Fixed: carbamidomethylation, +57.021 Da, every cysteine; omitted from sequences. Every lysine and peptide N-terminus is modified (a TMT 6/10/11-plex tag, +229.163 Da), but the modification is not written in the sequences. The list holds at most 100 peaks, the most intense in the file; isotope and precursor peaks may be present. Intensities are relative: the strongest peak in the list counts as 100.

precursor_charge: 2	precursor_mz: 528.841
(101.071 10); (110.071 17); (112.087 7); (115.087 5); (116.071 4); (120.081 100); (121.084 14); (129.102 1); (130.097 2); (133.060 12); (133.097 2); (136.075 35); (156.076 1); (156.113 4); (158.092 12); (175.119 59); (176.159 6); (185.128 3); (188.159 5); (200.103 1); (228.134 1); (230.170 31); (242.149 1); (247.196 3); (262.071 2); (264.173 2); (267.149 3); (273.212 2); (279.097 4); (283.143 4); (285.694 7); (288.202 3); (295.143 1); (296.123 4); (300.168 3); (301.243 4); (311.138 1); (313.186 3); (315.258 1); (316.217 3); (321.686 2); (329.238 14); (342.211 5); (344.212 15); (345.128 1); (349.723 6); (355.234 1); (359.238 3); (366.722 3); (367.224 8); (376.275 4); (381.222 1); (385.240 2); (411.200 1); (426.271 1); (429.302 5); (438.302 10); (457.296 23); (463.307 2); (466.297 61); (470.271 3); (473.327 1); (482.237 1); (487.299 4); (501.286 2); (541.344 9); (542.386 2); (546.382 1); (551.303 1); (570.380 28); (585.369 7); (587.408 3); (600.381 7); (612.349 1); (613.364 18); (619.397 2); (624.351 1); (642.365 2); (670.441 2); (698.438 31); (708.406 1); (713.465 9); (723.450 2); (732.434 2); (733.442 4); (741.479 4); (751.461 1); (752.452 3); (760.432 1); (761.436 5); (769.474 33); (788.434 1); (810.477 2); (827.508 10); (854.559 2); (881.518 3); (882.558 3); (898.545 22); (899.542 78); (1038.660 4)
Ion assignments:
y1 +R	175.119
y2 +I	288.202
y3 +A	359.238
y4 +Q	487.299
y5 +L	600.381
y6 +L	713.465
b1 +N	344.212
b2 +L	457.296
b3 +L	570.380
b4 +Q	698.438
b5 +A	769.474
b6 +I	882.558
y1-17	158.092
y3-17	342.211
y4-17	470.271
b5-18	751.461
b5-17	752.452
a1	316.217
a2	429.302
a3	542.386
a4	670.441
a5	741.479
a6	854.559
internal LQA	313.186
internal LLQ	355.234
internal LLQA	426.271
immonium Q	101.071
immonium R-17	112.087
cleaved tag	230.170
Call: NLLQAIR (probable, 95%)
Modified residues: only the fixed ones
Calculated mass: 1055.6654 Da
Intensity explained: 36%
Bond coverage: 6 of 6
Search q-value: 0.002

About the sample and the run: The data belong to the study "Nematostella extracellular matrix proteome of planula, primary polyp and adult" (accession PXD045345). Sample species: Nematostella vectensis. The sample: material: decellularized mesoglea (extracellular matrix). The digest was prepared with trypsin. The peptides were measured on Q Exactive.